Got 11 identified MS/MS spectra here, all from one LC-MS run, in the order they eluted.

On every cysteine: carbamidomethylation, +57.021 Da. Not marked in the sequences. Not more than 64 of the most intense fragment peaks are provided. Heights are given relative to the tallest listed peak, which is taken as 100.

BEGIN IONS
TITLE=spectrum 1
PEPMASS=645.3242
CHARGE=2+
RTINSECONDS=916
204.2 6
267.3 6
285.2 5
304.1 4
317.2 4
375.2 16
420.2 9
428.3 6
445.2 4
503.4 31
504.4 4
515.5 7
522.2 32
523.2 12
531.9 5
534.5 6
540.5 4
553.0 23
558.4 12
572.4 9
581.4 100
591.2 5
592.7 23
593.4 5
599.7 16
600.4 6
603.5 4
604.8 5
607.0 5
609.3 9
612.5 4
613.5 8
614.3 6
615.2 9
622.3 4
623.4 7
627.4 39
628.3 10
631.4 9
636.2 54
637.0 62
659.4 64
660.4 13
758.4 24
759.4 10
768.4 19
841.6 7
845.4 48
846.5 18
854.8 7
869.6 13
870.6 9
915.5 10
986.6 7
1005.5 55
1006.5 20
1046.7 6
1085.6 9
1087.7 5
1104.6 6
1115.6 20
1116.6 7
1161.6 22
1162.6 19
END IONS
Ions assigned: [(304.1, "y(2)"), (375.2, "y(3)"), (522.2, "y(4)"), (659.4, "y(5)"), (758.4, "y(6)"), (845.4, "y(7)"), (1005.5, "y(8)"), (503.4, "y(8)^2+"), (1104.6, "y(9)"), (553.0, "y(9)^2+"), (1161.6, "y(10)"), (581.4, "y(10)^2+"), (285.2, "b(3)"), (445.2, "b(4)"), (631.4, "b(6)"), (768.4, "b(7)"), (915.5, "b(8)"), (986.6, "b(9)"), (1115.6, "b(10)"), (558.4, "b(10)^2+"), (572.4, "y(10)-H2O^2+"), (267.3, "b(3)-H2O"), (428.3, "b(4)-NH3"), (613.5, "b(6)-H2O"), (603.5, "a(6)"), (636.2, "precursor-H2O^2+"), (523.2, "y(4) iso1"), (660.4, "y(5) iso1"), (759.4, "y(6) iso1"), (846.5, "y(7) iso1"), (1006.5, "y(8) iso1"), (1116.6, "b(10) iso1"), (1162.6, "y(10) iso1")]
Candidates:
1. KGVCSVHFAER - 99%
Modifications: only the fixed ones; Bond coverage: 10 of 10; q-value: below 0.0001; Neutral mass: 1288.634 Da

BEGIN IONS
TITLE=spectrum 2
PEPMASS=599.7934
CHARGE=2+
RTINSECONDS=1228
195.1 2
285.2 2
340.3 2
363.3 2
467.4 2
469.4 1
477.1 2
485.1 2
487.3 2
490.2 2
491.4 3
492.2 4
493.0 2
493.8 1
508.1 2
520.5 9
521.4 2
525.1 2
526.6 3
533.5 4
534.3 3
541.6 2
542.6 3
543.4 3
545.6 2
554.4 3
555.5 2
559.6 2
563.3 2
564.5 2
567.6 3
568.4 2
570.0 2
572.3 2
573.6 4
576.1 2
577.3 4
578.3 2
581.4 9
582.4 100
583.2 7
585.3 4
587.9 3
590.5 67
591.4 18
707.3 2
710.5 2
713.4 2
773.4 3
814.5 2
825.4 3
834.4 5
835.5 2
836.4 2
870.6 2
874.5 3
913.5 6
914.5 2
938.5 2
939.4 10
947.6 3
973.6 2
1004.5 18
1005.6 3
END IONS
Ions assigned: [(492.2, "y(4)"), (834.4, "y(7)"), (947.6, "y(8)"), (1004.5, "y(9)"), (195.1, "b(2)"), (590.5, "precursor-H2O^2+"), (835.5, "y(7) iso1"), (1005.6, "y(9) iso1")]
Candidates:
1. GHGINIDESTR - 99%
Modifications: none; Bond coverage: 4 of 10; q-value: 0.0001; Neutral mass: 1197.572 Da

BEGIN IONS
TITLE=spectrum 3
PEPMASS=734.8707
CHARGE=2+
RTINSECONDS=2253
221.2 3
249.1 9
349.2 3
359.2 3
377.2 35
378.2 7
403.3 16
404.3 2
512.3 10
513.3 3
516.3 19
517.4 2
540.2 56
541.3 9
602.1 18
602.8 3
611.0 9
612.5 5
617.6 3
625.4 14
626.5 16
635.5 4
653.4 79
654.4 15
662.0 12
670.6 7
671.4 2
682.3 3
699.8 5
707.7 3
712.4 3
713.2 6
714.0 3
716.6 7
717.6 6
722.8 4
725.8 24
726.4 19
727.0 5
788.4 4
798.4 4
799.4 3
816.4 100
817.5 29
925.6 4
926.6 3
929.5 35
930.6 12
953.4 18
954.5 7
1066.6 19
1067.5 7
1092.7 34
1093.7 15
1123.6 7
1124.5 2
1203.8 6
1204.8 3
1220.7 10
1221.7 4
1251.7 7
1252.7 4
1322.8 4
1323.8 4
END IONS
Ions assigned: [(403.3, "y(4)"), (516.3, "y(5)"), (816.4, "y(7)"), (929.5, "y(8)"), (1092.7, "y(9)"), (1220.7, "y(10)"), (611.0, "y(10)^2+"), (249.1, "b(2)"), (377.2, "b(3)"), (540.2, "b(4)"), (953.4, "b(7)"), (1066.6, "b(8)"), (1123.6, "b(9)"), (1251.7, "b(10)"), (626.5, "b(10)^2+"), (1322.8, "b(11)"), (662.0, "b(11)^2+"), (359.2, "b(3)-H2O"), (798.4, "b(6)-H2O"), (221.2, "a(2)"), (349.2, "a(3)"), (512.3, "a(4)"), (625.4, "a(5)"), (788.4, "a(6)"), (653.4, "y(6) or b(5)"), (725.8, "precursor-H2O^2+"), (378.2, "b(3) iso1"), (404.3, "y(4) iso1"), (517.4, "y(5) iso1"), (541.3, "b(4) iso1"), (817.5, "y(7) iso1"), (930.6, "y(8) iso1"), (954.5, "b(7) iso1"), (1067.5, "b(8) iso1"), (1093.7, "y(9) iso1"), (1124.5, "b(9) iso1"), (1221.7, "y(10) iso1"), (1252.7, "b(10) iso1"), (1323.8, "b(11) iso1")]
Candidates:
1. (-17.03)-QHQYIYHIGQAK - 99%
Modifications: cyclisation to pyroglutamate on the N-terminus; Bond coverage: 9 of 11; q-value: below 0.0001; Neutral mass: 1467.727 Da

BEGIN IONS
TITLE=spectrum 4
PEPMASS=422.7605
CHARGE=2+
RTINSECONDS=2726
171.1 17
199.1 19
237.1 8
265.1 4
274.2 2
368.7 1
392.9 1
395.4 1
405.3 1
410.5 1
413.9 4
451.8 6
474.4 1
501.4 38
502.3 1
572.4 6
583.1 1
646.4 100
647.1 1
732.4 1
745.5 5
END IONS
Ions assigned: [(646.4, "y(6)"), (745.5, "y(7)"), (199.1, "b(2)"), (572.4, "y(5)-NH3"), (171.1, "a(2)"), (413.9, "precursor-H2O^2+")]
Candidates:
1. VVGDLTIK - 90%
Modifications: none; Bond coverage: 2 of 7; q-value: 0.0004; Neutral mass: 843.506 Da

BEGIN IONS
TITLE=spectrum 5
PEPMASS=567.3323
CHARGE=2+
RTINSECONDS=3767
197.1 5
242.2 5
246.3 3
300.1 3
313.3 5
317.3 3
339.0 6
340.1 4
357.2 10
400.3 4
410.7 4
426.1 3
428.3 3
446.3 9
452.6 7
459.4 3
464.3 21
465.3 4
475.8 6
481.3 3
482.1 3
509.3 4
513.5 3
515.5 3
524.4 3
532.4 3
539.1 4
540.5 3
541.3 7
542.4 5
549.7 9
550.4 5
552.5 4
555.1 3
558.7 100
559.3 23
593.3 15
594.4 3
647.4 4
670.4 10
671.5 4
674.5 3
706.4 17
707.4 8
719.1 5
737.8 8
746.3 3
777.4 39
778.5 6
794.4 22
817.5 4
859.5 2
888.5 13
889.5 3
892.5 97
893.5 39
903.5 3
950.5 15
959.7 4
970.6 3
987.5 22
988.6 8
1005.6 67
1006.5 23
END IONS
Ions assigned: [(246.3, "y(2)"), (317.3, "y(3)"), (464.3, "y(4)"), (593.3, "y(5)"), (706.4, "y(6)"), (777.4, "y(7)"), (892.5, "y(8)"), (1005.6, "y(9)"), (242.2, "b(2)"), (357.2, "b(3)"), (428.3, "b(4)"), (541.3, "b(5)"), (670.4, "b(6)"), (817.5, "b(7)"), (888.5, "b(8)"), (987.5, "b(9)"), (300.1, "y(3)-NH3"), (446.3, "y(4)-H2O"), (524.4, "b(5)-NH3"), (970.6, "b(9)-NH3"), (400.3, "a(4)"), (558.7, "precursor-H2O^2+"), (559.3, "precursor-NH3^2+"), (465.3, "y(4) iso1"), (594.4, "y(5) iso1"), (671.5, "b(6) iso1"), (707.4, "y(6) iso1"), (778.5, "y(7) iso1"), (889.5, "b(8) iso1"), (893.5, "y(8) iso1"), (988.6, "b(9) iso1"), (1006.5, "y(9) iso1")]
Candidates:
1. KIDAIEFAVK - 99%
Modifications: none; Bond coverage: 9 of 9; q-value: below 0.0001; Neutral mass: 1132.650 Da

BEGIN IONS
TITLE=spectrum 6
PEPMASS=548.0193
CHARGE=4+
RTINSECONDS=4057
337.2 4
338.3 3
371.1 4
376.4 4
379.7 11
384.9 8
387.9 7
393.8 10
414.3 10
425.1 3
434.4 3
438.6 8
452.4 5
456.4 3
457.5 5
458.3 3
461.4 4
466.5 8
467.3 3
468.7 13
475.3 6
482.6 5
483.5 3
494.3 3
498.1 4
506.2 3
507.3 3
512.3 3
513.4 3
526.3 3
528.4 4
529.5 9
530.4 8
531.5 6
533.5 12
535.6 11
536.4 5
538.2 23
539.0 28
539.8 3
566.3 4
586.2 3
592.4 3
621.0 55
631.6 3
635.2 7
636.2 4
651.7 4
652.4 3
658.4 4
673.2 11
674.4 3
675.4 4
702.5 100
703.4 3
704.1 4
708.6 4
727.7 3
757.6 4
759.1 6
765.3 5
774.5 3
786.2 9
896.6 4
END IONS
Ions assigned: [(621.0, "y(11)^2+"), (414.3, "y(11)^3+"), (702.5, "y(12)^2+"), (468.7, "y(12)^3+"), (673.2, "b(6)"), (786.2, "b(7)"), (393.8, "b(7)^2+"), (538.2, "y(10)-H2O^2+"), (674.4, "b(6) iso1")]
Candidates:
1. TREGNDLYFEMSDSGVIKK - 90%
Modifications: none; Bond coverage: 3 of 18; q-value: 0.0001; Neutral mass: 2188.048 Da

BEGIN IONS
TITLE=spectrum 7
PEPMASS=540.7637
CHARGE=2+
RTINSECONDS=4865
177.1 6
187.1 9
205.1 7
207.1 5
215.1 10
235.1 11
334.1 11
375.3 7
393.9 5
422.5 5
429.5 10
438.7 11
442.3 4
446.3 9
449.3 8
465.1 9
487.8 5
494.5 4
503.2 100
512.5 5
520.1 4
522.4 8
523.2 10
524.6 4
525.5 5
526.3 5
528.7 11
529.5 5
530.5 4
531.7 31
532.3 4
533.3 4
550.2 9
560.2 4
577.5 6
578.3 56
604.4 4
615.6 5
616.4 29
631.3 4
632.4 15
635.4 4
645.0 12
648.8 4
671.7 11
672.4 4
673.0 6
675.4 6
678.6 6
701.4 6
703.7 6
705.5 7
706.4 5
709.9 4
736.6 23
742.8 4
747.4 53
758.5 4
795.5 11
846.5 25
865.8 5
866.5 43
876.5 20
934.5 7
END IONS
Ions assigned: [(503.2, "y(4)"), (616.4, "y(5)"), (747.4, "y(6)"), (876.5, "y(7)"), (438.7, "y(7)^2+"), (205.1, "b(2)"), (334.1, "b(3)"), (465.1, "b(4)"), (578.3, "b(5)"), (675.4, "b(6)"), (934.5, "b(8)"), (187.1, "b(2)-H2O"), (560.2, "b(5)-H2O"), (177.1, "a(2)"), (531.7, "precursor-H2O^2+")]
Candidates:
1. GFEMLPQMK - 99%
Modifications: none; Bond coverage: 6 of 8; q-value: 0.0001; Neutral mass: 1079.513 Da

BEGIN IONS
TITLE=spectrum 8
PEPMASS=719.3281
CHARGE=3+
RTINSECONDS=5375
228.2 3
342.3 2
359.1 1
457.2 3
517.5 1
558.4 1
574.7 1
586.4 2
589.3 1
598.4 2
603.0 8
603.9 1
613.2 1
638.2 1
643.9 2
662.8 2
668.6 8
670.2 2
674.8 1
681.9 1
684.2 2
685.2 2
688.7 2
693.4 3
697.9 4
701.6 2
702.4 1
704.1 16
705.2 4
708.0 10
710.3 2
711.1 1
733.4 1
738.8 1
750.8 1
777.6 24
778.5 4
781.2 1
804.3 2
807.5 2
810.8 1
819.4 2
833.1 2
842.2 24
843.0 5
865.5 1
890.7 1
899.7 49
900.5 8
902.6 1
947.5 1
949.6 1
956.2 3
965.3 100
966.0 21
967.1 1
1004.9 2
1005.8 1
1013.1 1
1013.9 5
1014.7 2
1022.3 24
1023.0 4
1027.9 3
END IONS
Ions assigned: [(668.6, "y(12)^2+"), (704.1, "y(13)^2+"), (842.2, "y(15)^2+"), (899.7, "y(16)^2+"), (965.3, "y(17)^2+"), (1022.3, "y(18)^2+"), (228.2, "b(2)"), (457.2, "b(4)-NH3"), (804.3, "b(7)-NH3"), (777.6, "y(14)^2+ or b(15)-H2O^2+")]
Candidates:
1. LNMDEFAMGGSTETSYFKK - 99%
Modifications: none; Bond coverage: 6 of 18; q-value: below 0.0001; Neutral mass: 2154.962 Da

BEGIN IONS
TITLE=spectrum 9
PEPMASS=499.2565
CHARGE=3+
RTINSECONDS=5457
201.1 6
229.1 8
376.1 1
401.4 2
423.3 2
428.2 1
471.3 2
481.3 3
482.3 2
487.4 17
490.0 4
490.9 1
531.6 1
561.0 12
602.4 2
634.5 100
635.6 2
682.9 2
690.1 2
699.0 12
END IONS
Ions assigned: [(487.4, "y(8)^2+"), (561.0, "y(9)^2+"), (634.5, "y(10)^2+"), (699.0, "y(11)^2+"), (229.1, "b(2)"), (201.1, "a(2)")]
Candidates:
1. VEFFGDEIDRIR - 90%
Modifications: none; Bond coverage: 4 of 11; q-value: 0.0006; Neutral mass: 1494.748 Da

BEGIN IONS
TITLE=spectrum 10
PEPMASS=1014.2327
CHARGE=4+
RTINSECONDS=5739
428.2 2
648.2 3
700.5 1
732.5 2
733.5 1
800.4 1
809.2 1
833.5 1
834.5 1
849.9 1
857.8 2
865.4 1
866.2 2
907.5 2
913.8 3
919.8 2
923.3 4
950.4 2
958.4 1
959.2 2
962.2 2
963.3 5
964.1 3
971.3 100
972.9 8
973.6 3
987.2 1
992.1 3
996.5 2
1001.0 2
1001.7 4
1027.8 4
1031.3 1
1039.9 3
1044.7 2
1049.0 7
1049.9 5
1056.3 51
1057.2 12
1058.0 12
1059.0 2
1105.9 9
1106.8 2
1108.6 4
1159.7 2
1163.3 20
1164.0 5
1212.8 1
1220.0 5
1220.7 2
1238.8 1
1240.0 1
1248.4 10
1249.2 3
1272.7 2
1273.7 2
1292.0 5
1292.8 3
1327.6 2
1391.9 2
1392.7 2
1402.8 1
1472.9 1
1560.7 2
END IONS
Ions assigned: [(971.3, "y(19)^2+"), (1027.8, "y(20)^2+"), (1056.3, "y(21)^2+"), (1163.3, "y(23)^2+"), (1220.0, "y(24)^2+"), (1248.4, "y(25)^2+"), (1391.9, "y(28)^2+"), (1272.7, "b(10)"), (972.9, "b(17)^2+"), (1001.0, "b(18)^2+"), (1105.9, "y(22)^2+ or b(20)^2+")]
Candidates:
1. YYNKYPTTQIEASGLDVGLPEGQMGNSEVGHMNIGAGR - 90%
Modifications: none; Bond coverage: 7 of 37; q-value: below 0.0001; Neutral mass: 4052.902 Da

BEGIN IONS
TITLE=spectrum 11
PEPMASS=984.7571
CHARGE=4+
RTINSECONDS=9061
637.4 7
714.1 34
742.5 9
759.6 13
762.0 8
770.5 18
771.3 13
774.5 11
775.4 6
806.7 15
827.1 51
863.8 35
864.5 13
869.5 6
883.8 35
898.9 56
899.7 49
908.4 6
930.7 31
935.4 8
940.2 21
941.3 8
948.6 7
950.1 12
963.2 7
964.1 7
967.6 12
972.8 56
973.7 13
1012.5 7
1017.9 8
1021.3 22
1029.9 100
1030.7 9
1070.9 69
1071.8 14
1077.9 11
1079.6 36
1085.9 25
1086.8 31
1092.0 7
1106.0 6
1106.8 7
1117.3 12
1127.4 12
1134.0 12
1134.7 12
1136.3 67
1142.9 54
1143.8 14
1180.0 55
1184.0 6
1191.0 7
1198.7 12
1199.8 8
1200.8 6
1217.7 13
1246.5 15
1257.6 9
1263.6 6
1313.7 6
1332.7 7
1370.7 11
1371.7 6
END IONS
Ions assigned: [(863.8, "y(16)^2+"), (898.9, "y(17)^2+"), (972.8, "y(18)^2+"), (1029.9, "y(19)^2+"), (1085.9, "y(20)^2+"), (1142.9, "y(21)^2+"), (1198.7, "b(11)"), (714.1, "b(13)^2+"), (770.5, "b(14)^2+"), (827.1, "b(15)^2+"), (883.8, "b(16)^2+"), (940.2, "b(17)^2+"), (1070.9, "b(19)^2+"), (1106.0, "b(20)^2+"), (1079.6, "b(30)^3+"), (1199.8, "b(11) iso1")]
Candidates:
1. DALLEELNKGDLDLIILNFANPDMVGHSGMLEPTIK - 90%
Modifications: none; Bond coverage: 10 of 35; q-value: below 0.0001; Neutral mass: 3934.999 Da

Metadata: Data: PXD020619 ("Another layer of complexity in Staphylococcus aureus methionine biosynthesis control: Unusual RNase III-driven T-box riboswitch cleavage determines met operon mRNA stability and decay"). The sample was taken from Staphylococcus aureus subsp. aureus str. Newman. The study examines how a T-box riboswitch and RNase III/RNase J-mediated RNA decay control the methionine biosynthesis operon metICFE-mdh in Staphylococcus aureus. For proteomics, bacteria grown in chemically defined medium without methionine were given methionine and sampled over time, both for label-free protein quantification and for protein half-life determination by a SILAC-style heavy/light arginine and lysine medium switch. Conditions of this sample: strain: Newman; material: cells; medium: chemically defined medium without methionine; treatment: methionine addition after methionine deprivation; dose: 10 mM methionine; time: 240 min after methionine addition; method: Orbitrap Elite, label-free. Digestion enzyme: trypsin. MS/MS fragmentation: CID. Fragment m/z values are accurate only to about 0.5.